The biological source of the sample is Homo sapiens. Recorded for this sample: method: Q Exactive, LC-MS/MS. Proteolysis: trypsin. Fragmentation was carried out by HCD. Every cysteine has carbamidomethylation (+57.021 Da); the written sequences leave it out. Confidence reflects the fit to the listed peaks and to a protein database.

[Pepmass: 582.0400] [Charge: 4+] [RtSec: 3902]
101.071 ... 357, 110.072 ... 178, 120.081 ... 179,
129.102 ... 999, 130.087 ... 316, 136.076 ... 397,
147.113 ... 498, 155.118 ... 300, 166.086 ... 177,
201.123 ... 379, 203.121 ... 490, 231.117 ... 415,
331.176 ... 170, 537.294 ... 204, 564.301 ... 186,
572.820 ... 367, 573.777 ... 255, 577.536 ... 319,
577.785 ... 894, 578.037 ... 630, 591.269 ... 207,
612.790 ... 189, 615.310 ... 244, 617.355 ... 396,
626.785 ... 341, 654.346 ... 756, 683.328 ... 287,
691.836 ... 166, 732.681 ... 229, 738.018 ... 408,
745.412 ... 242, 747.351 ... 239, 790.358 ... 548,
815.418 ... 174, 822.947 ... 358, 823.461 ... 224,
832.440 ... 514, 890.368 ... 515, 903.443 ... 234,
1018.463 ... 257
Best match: ISREECDKYALQSQQRWK
Conf.: 0.99
Modifications: only the fixed ones
Mass error: -1.0 ppm
Intensity explained: 71%
Neutral mass: 2324.131 Da
Assignments:
101.071: Q immonium
129.102: y1-18
130.087: y1-17
136.076: Y immonium
147.113: y1
201.123: b2
537.294: y8^2
564.301: y9-17^2
572.820: y9^2
577.536: parent-18^4
577.785: parent-17^4
578.037: parent-17^4 13C
591.269: b9^2
615.310: b5
617.355: y4
626.785: b10^2
654.346: y10^2
683.328: b11^2
738.018: y17^3
745.412: y5
747.351: b12^2
815.418: y6-17
832.440: y6
890.368: b7
1018.463: b8